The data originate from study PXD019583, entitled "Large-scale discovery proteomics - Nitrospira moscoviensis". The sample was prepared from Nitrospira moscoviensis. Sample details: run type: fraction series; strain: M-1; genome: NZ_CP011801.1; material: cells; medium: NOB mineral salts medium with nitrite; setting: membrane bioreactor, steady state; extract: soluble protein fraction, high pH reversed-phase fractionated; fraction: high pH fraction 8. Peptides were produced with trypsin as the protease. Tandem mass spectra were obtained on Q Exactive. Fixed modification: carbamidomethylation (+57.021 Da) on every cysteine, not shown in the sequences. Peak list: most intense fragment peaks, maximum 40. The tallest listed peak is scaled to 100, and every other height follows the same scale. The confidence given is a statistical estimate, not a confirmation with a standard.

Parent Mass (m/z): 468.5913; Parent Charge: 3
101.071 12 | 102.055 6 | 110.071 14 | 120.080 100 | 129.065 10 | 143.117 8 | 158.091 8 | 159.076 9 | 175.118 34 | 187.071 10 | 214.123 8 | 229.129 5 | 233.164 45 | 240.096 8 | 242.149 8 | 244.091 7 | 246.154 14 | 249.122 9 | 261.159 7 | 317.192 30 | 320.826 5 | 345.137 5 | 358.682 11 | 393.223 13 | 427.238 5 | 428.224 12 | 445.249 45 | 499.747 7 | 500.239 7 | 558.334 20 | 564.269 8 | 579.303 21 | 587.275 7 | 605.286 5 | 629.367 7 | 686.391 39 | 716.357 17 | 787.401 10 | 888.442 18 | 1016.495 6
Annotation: 175.12 y1 +R | 246.15 y2 +A | 317.19 y3 +A | 445.25 y4 +Q | 558.33 y5 +L | 629.37 y6 +A | 686.39 y7 +G | 261.16 b2 +FL | 605.29 b6 | 158.09 y1-NH3 | 229.13 y2-NH3 | 427.24 y4-H2O | 428.22 y4-NH3 | 587.28 b6-H2O | 233.16 a2 | 129.07 internal GA | 159.08 internal TG | 187.07 internal GE | 242.15 internal LQ | 244.09 internal GEG | 345.14 internal TGEG | 101.07 Imm-Q | 102.06 Imm-E | 120.08 Imm-F
Proposed peptides:
  FLTGEGIGALQAAR [0.99]
Elemental formula: C62H102N18O19
Error: -3.4 ppm
Protein: Putative Cytochrome c (NITMOv2_0739, A0A0K2G8B3)
Protein's organism: Nitrospira moscoviensis
Probably co-isolated: LFEQTAHWFAR (3+), giving 393.22 y3 | 579.30 y4 | 716.36 y5 | 787.40 y6 | 888.44 y7 | 1016.50 y8